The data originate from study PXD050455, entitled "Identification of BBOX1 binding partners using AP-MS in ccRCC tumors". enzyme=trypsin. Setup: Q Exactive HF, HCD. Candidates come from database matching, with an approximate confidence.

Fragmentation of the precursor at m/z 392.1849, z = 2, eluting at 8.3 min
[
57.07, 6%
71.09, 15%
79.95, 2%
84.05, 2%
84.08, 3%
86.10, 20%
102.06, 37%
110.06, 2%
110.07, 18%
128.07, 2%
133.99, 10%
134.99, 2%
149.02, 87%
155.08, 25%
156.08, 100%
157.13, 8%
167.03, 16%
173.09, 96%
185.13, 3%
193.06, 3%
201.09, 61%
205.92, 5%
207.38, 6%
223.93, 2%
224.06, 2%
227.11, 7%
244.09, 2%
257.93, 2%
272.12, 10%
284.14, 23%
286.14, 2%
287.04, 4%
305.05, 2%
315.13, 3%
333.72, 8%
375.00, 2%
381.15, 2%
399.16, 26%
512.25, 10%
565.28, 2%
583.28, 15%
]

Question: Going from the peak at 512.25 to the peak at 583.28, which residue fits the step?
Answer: The observed gap, 71.03, agrees with the residue mass of alanine (A), 71.04.

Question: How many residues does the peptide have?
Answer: 8 residues long.

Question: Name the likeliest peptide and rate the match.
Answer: AEALDGAH, probability 99%

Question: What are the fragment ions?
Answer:
156.08,y_1+
227.11,y_2+
284.14,y_3+
399.16,y_4+
512.25,y_5+
583.28,y_6+
201.09,b_2+
272.12,b_3+
381.15,y_4-H2O+
565.28,y_6-H2O+
173.09,a_2+
157.13,AL-CO internal
185.13,AL internal
244.09,DGA internal
286.14,LDG internal
84.05,immonium E-H2O
86.10,immonium L/I
102.06,immonium E
110.07,immonium H

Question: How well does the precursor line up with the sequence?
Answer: From the calculated m/z, 392.1852, an error of -0.8 ppm follows.

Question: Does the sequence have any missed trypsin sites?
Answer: It has none.

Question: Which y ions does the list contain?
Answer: y1, y2, y3, y4, y5 and y6.